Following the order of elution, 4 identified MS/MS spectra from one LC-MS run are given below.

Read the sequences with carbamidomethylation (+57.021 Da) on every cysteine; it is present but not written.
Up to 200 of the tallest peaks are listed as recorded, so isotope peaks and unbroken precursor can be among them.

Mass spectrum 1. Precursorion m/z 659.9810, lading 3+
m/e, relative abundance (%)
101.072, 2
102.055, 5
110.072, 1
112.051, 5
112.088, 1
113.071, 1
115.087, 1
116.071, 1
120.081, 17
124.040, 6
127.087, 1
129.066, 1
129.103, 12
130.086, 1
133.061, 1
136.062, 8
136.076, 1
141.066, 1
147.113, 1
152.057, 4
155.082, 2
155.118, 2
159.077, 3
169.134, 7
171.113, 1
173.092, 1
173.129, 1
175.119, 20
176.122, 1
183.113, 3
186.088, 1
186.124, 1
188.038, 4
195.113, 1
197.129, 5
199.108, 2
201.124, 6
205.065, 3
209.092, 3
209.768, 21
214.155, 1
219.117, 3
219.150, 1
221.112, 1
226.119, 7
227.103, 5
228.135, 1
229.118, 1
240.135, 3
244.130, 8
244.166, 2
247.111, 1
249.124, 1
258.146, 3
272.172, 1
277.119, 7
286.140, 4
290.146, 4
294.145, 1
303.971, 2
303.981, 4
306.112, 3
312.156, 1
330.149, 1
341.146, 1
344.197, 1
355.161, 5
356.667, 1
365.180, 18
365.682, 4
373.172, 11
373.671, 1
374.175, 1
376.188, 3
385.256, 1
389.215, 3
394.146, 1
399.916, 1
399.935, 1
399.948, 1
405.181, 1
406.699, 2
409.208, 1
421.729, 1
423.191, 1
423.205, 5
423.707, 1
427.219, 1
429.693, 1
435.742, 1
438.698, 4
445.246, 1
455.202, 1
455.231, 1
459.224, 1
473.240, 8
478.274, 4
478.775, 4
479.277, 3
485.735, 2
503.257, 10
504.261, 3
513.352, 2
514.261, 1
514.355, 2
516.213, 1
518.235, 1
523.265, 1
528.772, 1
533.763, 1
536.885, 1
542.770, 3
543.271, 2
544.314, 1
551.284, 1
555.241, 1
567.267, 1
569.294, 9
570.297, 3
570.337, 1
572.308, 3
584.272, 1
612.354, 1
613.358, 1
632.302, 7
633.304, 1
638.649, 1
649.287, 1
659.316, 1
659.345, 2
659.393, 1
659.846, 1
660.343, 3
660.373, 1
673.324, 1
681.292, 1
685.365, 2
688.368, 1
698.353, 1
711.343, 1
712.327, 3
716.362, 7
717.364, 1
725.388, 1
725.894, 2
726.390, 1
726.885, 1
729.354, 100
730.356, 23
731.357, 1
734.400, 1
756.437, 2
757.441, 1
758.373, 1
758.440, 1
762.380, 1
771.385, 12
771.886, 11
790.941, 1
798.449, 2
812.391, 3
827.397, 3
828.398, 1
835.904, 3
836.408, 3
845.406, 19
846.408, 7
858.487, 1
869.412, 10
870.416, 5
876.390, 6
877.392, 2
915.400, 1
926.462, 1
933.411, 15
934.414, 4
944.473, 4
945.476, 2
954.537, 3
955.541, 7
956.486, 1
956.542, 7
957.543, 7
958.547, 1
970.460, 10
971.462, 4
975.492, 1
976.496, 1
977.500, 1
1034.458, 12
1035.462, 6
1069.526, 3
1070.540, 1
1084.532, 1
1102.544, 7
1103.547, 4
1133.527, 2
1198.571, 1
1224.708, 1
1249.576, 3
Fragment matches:
| m/z | ion |
|---|---|
| 102.06 | immonium E |
| 112.09 | immonium R-NH3 |
| 120.08 | immonium F |
| 141.07 | internal TG-H2O |
| 159.08 | internal TG |
| 169.13 | internal PV-CO |
| 173.13 | internal VT-CO |
| 175.12 | y1 |
| 176.12 | y1 iso1 |
| 183.11 | internal VT-H2O |
| 195.11 | y3 2+ |
| 197.13 | internal PV |
| 201.12 | internal VT |
| 205.07 | internal GM(ox) |
| 226.12 | b2-H2O |
| 227.10 | b2-NH3 |
| 229.12 | internal EV |
| 240.14 | internal KE-H2O |
| 244.13 | b2 |
| 249.12 | internal FE-CO |
| 258.15 | internal KE |
| 277.12 | internal FE |
| 290.15 | y2 |
| 306.11 | internal TGM(ox) |
| 341.15 | internal PEN |
| 344.20 | internal PVF |
| 355.16 | b3-H2O |
| 356.67 | y6-NH3 2+ |
| 365.18 | y6 2+ |
| 365.68 | y6 2+ iso1 |
| 373.17 | b3 |
| 374.18 | b3 iso1 |
| 376.19 | internal VFE |
| 389.22 | y3 |
| 405.18 | internal VTGM(ox) |
| 406.70 | y7-CH4SO 2+ |
| 423.21 | b7 2+ |
| 423.71 | b7 2+ iso1 |
| 429.69 | y7-H2O 2+ |
| 438.70 | y7 2+ |
| 473.24 | internal EPVF |
| 503.26 | y4 |
| 504.26 | y4 iso1 |
| 514.26 | b9-H2O 2+ |
| 523.27 | b9 2+ |
| 542.77 | b10-H2O 2+ |
| 543.27 | b10-H2O 2+ iso1 |
| 551.28 | b5-H2O |
| 555.24 | internal PENVD |
| 567.27 | y10 2+ |
| 569.29 | b5 |
| 570.30 | b5 iso1 |
| 572.31 | internal PVFEV |
| 632.30 | y5 |
| 633.30 | y5 iso1 |
| 638.65 | prec-CH4SO 3+ |
| 688.37 | a6 |
| 698.35 | b6-H2O |
| 711.34 | y6-H2O |
| 712.33 | y6-NH3 |
| 716.36 | b6 |
| 717.36 | b6 iso1 |
| 729.35 | y6 |
| 730.36 | y6 iso1 |
| 731.36 | y6 iso2 |
| 812.39 | y7-CH4SO |
| 827.40 | b7-H2O |
| 828.40 | b7-H2O iso1 |
| 845.41 | b7 |
| 846.41 | b7 iso1 |
| 869.41 | y8-CH4SO |
| 870.42 | y8-CH4SO iso1 |
| 876.39 | y7 |
| 877.39 | y7 iso1 |
| 915.40 | y8-H2O |
| 926.46 | b8-H2O |
| 933.41 | y8 |
| 934.41 | y8 iso1 |
| 944.47 | b8 |
| 945.48 | b8 iso1 |
| 970.46 | y9-CH4SO |
| 971.46 | y9-CH4SO iso1 |
| 1034.46 | y9 |
| 1035.46 | y9 iso1 |
| 1069.53 | y10-CH4SO |
| 1084.53 | b10-H2O |
| 1102.54 | b10 |
| 1103.55 | b10 iso1 |
| 1133.53 | y10 |
| 1198.57 | y11-CH4SO |
| 1249.58 | b11 |
Candidates, best first:
- DKEPVFEVTGM(ox)PENVDR	99%
Matched intensity: 68% | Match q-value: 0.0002 | Neutral mass: 1976.921 Da

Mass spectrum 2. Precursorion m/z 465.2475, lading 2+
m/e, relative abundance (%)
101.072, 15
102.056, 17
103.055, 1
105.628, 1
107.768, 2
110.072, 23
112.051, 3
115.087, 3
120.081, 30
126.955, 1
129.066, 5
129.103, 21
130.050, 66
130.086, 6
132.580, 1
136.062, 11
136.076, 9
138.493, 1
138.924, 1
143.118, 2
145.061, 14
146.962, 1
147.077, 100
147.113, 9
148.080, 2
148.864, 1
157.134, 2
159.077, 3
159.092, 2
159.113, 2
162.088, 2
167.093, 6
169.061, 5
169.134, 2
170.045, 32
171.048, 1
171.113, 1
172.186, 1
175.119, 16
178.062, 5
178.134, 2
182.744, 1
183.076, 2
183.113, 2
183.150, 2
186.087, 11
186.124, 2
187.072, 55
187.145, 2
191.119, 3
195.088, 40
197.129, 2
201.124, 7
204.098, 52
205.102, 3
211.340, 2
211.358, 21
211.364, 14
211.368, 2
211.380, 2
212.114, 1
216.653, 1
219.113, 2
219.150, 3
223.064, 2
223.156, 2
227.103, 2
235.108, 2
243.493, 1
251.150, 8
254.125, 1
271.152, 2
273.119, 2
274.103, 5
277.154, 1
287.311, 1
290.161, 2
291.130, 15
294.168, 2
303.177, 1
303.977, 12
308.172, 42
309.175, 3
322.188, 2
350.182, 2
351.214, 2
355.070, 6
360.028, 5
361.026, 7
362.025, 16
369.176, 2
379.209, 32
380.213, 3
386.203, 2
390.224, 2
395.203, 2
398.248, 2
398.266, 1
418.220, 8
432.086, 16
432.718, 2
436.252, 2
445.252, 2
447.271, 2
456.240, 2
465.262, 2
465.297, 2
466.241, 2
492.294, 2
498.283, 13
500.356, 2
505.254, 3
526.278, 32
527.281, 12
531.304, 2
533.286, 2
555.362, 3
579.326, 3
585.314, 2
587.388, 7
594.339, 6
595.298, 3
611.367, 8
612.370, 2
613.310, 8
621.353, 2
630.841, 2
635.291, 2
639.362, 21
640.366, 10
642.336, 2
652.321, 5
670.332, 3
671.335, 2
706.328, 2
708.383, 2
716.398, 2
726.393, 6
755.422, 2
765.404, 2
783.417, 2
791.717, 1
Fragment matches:
| m/z | ion |
|---|---|
| 101.07 | immonium Q |
| 110.07 | immonium H |
| 120.08 | immonium F |
| 129.07 | y1-H2O |
| 130.05 | y1-NH3 |
| 145.06 | internal SG |
| 147.08 | y1 |
| 148.08 | y1 iso1 |
| 167.09 | a2 |
| 183.11 | internal LS-H2O |
| 186.09 | y2-H2O |
| 187.07 | y2-NH3 |
| 191.12 | internal AF-CO |
| 195.09 | b2 |
| 201.12 | internal LS |
| 204.10 | y2 |
| 205.10 | y2 iso1 |
| 219.11 | internal AF |
| 223.16 | internal HL-CO |
| 251.15 | internal HL |
| 273.12 | y3-H2O |
| 274.10 | y3-NH3 |
| 290.16 | b3-H2O |
| 291.13 | y3 |
| 308.17 | b3 |
| 309.18 | b3 iso1 |
| 322.19 | internal HLA |
| 351.21 | a4 |
| 379.21 | b4 |
| 380.21 | b4 iso1 |
| 386.20 | y4-H2O |
| 456.24 | prec-H2O 2+ |
| 498.28 | a5 |
| 526.28 | b5 |
| 527.28 | b5 iso1 |
| 611.37 | a6 |
| 612.37 | a6 iso1 |
| 621.35 | b6-H2O |
| 639.36 | b6 |
| 640.37 | b6 iso1 |
| 708.38 | b7-H2O |
| 726.39 | b7 |
| 755.42 | a8 |
| 765.40 | b8-H2O |
| 783.42 | b8 |
Candidates, best first:
- GHLAFLSGQ	99%
Matched intensity: 63% | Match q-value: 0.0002 | Protein match: Cleavage and polyadenylation specificity factor subunit 4 (Cpsf4, Q8BQZ5) | Taxon: Mus musculus | Neutral mass: 928.480 Da

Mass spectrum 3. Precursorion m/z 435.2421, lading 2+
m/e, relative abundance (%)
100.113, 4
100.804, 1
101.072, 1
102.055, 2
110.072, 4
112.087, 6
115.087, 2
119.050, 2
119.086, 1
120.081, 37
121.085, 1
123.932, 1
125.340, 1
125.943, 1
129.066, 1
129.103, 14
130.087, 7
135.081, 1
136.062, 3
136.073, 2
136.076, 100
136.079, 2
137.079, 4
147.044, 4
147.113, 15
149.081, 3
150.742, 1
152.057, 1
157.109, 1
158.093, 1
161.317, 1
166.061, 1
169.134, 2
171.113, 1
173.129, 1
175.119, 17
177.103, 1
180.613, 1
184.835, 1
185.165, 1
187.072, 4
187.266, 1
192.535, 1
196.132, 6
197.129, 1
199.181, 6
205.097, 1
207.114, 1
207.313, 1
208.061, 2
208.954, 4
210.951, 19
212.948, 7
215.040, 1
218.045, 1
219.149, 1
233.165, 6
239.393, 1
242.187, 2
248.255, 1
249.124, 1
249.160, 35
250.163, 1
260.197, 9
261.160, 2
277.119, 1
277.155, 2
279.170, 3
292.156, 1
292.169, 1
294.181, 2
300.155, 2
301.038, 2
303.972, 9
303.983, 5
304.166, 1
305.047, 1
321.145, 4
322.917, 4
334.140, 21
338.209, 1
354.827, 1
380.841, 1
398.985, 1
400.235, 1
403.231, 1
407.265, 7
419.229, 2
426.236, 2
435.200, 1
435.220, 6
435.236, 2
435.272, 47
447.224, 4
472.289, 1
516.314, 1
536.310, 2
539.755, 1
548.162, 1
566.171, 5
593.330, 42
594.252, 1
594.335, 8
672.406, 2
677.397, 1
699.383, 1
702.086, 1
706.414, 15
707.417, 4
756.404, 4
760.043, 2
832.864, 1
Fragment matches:
| m/z | ion |
|---|---|
| 102.06 | immonium E |
| 120.08 | immonium F |
| 121.09 | immonium F iso1 |
| 129.10 | y1-H2O |
| 130.09 | y1-NH3 |
| 136.08 | immonium Y |
| 137.08 | immonium Y iso1 |
| 147.11 | y1 |
| 171.11 | internal LG |
| 187.07 | internal GE |
| 233.17 | internal FL-CO |
| 242.19 | y2-H2O |
| 249.12 | internal EF-CO |
| 249.16 | a2 |
| 250.16 | a2 iso1 |
| 260.20 | y2 |
| 261.16 | internal FL |
| 277.12 | internal EF |
| 277.16 | b2 |
| 300.16 | internal LGE |
| 334.14 | internal GEF |
| 407.27 | y3 |
| 426.24 | prec-H2O 2+ |
| 447.22 | internal LGEF |
| 536.31 | y4 |
| 593.33 | y5 |
| 594.34 | y5 iso1 |
| 706.41 | y6 |
| 707.42 | y6 iso1 |
Candidates, best first:
- YLGEFLK	99%
Matched intensity: 60% | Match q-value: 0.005 | Protein match: Hdc homolog, cell cycle regulator (Heca, Q3V1N5) | Taxon: Mus musculus | Neutral mass: 868.470 Da

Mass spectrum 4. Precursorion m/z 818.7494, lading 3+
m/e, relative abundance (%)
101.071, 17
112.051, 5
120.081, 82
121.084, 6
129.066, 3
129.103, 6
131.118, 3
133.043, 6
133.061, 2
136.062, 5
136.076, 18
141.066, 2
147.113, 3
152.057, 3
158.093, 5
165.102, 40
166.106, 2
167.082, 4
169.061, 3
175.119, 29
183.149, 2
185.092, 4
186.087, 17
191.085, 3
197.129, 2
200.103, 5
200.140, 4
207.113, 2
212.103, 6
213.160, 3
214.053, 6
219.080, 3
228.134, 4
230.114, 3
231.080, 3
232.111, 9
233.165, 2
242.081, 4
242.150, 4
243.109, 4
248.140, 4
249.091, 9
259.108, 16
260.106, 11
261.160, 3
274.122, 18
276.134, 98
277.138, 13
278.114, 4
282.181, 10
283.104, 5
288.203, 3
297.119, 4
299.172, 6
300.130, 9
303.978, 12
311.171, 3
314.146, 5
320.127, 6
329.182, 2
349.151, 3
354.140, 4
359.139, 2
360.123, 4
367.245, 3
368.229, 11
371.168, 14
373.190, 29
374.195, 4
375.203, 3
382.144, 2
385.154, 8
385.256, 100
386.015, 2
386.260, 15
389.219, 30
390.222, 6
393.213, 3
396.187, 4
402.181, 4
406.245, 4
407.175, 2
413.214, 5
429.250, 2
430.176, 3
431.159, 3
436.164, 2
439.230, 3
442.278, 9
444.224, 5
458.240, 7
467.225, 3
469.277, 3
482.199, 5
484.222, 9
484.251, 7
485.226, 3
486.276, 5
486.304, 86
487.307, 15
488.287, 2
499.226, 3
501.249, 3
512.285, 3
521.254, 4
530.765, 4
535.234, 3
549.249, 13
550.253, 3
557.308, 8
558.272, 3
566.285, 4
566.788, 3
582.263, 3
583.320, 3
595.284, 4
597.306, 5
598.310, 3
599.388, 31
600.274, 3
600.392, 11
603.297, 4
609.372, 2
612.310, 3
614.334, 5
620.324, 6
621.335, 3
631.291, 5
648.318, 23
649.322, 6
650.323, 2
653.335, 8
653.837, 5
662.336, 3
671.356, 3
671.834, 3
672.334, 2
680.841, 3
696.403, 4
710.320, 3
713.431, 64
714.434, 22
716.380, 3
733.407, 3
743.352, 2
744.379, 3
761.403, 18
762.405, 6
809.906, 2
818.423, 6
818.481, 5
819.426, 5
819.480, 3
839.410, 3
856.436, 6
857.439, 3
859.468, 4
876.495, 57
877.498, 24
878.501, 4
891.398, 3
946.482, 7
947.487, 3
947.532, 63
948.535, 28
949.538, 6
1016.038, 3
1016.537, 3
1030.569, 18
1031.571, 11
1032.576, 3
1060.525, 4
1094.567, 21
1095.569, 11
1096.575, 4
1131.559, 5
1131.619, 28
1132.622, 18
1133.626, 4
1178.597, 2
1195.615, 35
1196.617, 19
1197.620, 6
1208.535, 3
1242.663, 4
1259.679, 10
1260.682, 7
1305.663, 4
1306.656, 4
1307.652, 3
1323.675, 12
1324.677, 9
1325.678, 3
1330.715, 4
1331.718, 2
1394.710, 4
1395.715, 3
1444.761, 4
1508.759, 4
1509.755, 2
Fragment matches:
| m/z | ion |
|---|---|
| 101.07 | immonium Q |
| 120.08 | immonium F |
| 121.08 | immonium F iso1 |
| 133.04 | immonium C(cam) |
| 136.08 | immonium Y |
| 158.09 | y1-NH3 |
| 175.12 | y1 |
| 186.09 | internal GQ |
| 191.09 | internal M(ox)A-CO |
| 200.10 | internal AQ |
| 200.14 | internal NI-CO |
| 212.10 | internal QT-H2O |
| 213.16 | internal VL |
| 219.08 | internal M(ox)A |
| 228.13 | internal NI |
| 230.11 | internal QT |
| 231.08 | internal TM(ox)-H2O |
| 232.11 | internal CV-CO |
| 242.15 | internal QL |
| 243.11 | internal QN |
| 248.14 | a2 |
| 249.09 | internal TM(ox) |
| 259.11 | b2-NH3 |
| 260.11 | internal CV |
| 274.12 | internal LC |
| 276.13 | b2 |
| 277.14 | b2 iso1 |
| 278.11 | internal YN |
| 288.20 | y2 |
| 299.17 | internal LGQ |
| 300.13 | internal GQN |
| 311.17 | internal NIT-H2O |
| 314.15 | internal QNA |
| 320.13 | internal TM(ox)A |
| 329.18 | internal NIT |
| 349.15 | internal AYN |
| 367.25 | y3-H2O |
| 368.23 | y3-NH3 |
| 371.17 | internal GQNA |
| 373.19 | internal LCV |
| 374.20 | internal LCV iso1 |
| 382.14 | internal M(ox)AY |
| 385.26 | y3 |
| 386.26 | y3 iso1 |
| 389.22 | b3 |
| 390.22 | b3 iso1 |
| 402.18 | internal QLC |
| 413.21 | internal LGQN |
| 469.28 | y4-NH3 |
| 486.28 | internal LCVL |
| 486.30 | y4 |
| 487.31 | y4 iso1 |
| 501.25 | internal QLCV |
| 521.25 | a4 |
| 549.25 | b4 |
| 550.25 | b4 iso1 |
| 599.39 | y5 |
| 600.39 | y5 iso1 |
| 620.32 | a5 |
| 631.29 | b5-NH3 |
| 648.32 | b5 |
| 649.32 | b5 iso1 |
| 650.32 | b5 iso2 |
| 653.34 | y11-H2O 2+ |
| 653.84 | y11-H2O 2+ iso1 |
| 662.34 | y11 2+ |
| 696.40 | y6-NH3 |
| 713.43 | y6 |
| 714.43 | y6 iso1 |
| 733.41 | a6 |
| 744.38 | b6-NH3 |
| 761.40 | b6 |
| 762.41 | b6 iso1 |
| 809.91 | y14-H2O 2+ |
| 859.47 | y7-NH3 |
| 876.50 | y7 |
| 877.50 | y7 iso1 |
| 878.50 | y7 iso2 |
| 946.48 | b8 |
| 947.49 | b8 iso1 |
| 947.53 | y8 |
| 948.54 | y8 iso1 |
| 949.54 | y8 iso2 |
| 1030.57 | y9-CH4SO |
| 1031.57 | y9-CH4SO iso1 |
| 1032.58 | y9-CH4SO iso2 |
| 1060.53 | b9 |
| 1094.57 | y9 |
| 1095.57 | y9 iso1 |
| 1096.58 | y9 iso2 |
| 1131.56 | b10 |
| 1131.62 | y10-CH4SO |
| 1132.62 | y10-CH4SO iso1 |
| 1133.63 | y10-CH4SO iso2 |
| 1178.60 | y10-NH3 |
| 1195.62 | y10 |
| 1196.62 | y10 iso1 |
| 1197.62 | y10 iso2 |
| 1259.68 | y11-CH4SO |
| 1260.68 | y11-CH4SO iso1 |
| 1305.66 | y11-H2O |
| 1306.66 | y11-NH3 |
| 1307.65 | y11-NH3 iso1 |
| 1323.68 | y11 |
| 1324.68 | y11 iso1 |
| 1325.68 | y11 iso2 |
| 1330.72 | y12-CH4SO |
| 1331.72 | y12-CH4SO iso1 |
| 1394.71 | y12 |
| 1395.72 | y12 iso1 |
| 1444.76 | y13-CH4SO |
| 1508.76 | y13 |
| 1509.76 | y13 iso1 |
Candidates, best first:
- FQLCVLGQNAQTM(ox)AYNITPLR	99%
Matched intensity: 80% | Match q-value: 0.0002 | Protein match: Cold shock domain-containing protein E1 (Csde1, Q91W50) | Taxon: Mus musculus | Neutral mass: 2453.226 Da

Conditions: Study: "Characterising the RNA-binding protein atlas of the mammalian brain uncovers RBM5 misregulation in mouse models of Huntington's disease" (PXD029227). Species: Mus musculus. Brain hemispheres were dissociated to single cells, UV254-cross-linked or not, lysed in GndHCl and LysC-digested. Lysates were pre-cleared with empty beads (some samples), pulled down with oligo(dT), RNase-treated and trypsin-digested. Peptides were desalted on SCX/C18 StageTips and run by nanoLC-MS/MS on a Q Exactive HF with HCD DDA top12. Conditions of this sample: material: brain hemisphere dissociated cells; genotype: wild type (R6/2 littermate); treatment: UV cross-linked (254 nm); extract: oligo(dT) pull-down of RNA-bound peptides; method: Q Exactive HF, C18 nanoLC, DDA. Cleavage enzyme: trypsin. Fragmentation by HCD.